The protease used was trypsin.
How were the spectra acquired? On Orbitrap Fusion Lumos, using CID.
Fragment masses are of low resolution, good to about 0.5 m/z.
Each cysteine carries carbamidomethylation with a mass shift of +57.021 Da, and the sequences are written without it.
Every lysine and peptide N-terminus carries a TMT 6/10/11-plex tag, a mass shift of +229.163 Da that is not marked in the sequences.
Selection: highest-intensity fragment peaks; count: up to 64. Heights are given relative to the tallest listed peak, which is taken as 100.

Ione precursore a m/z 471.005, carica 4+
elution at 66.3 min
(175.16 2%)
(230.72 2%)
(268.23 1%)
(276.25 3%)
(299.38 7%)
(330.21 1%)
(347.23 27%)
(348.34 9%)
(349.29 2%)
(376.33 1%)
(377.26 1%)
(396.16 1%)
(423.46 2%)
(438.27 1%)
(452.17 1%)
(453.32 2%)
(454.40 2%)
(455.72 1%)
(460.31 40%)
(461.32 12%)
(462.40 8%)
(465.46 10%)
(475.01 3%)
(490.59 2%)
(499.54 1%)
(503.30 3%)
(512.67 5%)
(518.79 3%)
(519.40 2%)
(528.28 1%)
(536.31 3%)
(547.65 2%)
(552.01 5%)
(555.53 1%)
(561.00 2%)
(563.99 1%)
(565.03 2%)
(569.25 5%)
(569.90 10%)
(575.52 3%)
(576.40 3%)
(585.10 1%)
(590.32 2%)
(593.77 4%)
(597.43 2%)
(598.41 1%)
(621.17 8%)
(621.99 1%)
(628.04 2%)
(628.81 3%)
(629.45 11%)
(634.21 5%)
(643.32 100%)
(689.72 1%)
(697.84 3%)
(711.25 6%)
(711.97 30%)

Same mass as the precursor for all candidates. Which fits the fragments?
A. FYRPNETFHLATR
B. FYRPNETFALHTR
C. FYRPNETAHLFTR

A

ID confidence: 99%
Ion assignments:
ion	m/z
y2+	276.25
y3+	347.23
b5++	454.40
y4+	460.31
y4+ iso1	461.32
b6++	518.79
b7++	569.25
y5+	597.43
b8++	643.32